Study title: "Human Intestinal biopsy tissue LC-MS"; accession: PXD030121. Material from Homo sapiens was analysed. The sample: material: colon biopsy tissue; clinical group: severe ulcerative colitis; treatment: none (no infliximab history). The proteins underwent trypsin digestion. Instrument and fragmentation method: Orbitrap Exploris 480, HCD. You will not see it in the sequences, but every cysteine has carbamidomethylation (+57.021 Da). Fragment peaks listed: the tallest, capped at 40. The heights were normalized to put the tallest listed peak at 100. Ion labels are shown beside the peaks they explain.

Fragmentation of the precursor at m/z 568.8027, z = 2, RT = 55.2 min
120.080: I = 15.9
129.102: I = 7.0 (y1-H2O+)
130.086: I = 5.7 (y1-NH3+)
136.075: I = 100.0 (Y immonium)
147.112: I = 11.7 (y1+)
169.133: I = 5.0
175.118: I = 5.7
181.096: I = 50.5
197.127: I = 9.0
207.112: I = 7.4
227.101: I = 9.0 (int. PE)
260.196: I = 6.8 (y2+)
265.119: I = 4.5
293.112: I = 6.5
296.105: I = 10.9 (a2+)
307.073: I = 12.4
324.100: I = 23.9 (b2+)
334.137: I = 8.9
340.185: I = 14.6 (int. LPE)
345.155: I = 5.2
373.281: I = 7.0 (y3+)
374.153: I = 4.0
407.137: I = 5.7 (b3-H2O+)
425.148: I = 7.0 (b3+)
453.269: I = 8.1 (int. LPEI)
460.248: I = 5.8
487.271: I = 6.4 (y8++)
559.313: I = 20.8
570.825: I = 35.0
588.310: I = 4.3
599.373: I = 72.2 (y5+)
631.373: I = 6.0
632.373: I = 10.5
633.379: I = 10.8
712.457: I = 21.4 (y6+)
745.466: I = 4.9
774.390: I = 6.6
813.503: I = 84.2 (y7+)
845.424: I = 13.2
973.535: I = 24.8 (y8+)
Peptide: YCTLPEILK
Conf.: 0.99
Other candidates: nothing close
Modified residues: only the fixed ones
Elemental formula: C52H85N11O15S
Error: -3.4 ppm
Protein: Phytanoyl-CoA dioxygenase, peroxisomal (PHYH, O14832)
Protein positions: 133-141
Residues whose order the peaks leave open: P5-E6